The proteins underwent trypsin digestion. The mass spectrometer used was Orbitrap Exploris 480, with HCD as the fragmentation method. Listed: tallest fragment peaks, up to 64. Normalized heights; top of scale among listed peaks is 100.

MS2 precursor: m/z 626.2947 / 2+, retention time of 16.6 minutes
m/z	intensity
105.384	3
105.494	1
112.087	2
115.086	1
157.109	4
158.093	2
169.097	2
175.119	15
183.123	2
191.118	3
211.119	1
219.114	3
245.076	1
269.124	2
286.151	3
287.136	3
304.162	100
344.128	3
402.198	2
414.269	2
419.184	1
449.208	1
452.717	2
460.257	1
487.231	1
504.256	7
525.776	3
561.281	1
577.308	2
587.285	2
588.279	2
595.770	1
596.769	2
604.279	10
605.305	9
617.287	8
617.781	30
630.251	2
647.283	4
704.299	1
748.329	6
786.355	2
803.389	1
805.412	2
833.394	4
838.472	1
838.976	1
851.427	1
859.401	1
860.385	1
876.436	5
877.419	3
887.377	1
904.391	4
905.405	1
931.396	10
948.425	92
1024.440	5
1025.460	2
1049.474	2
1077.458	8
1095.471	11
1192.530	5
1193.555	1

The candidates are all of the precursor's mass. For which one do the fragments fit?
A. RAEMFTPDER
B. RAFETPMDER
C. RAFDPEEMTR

The answer is B, RAFETPMDER. How many b and y ions does each candidate match? 9 for A, 12 for B and 5 for C.

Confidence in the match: 99%
Peak annotations: 112.09 [immonium R-17], 157.11 [y1-18], 158.09 [y1-17], 175.12 [y1], 191.12 [internal AF-28], 211.12 [b2-17], 219.11 [internal AF], 245.08 [internal DE], 286.15 [y2-18], 287.14 [y2-17], 304.16 [y2], 344.13 [internal PMD], 419.18 [y3], 487.23 [b4-17], 504.26 [b4], 577.31 [a5], 588.28 [b5-17], 605.31 [b5], 617.29 [precursor-18^2], 617.78 [precursor-17^2], 630.25 [y5-17], 647.28 [y5], 748.33 [y6], 833.39 [b7], 931.40 [b8-17], 948.43 [b8], 1024.44 [y8], 1049.47 [a9], 1077.46 [b9], 1095.47 [y9]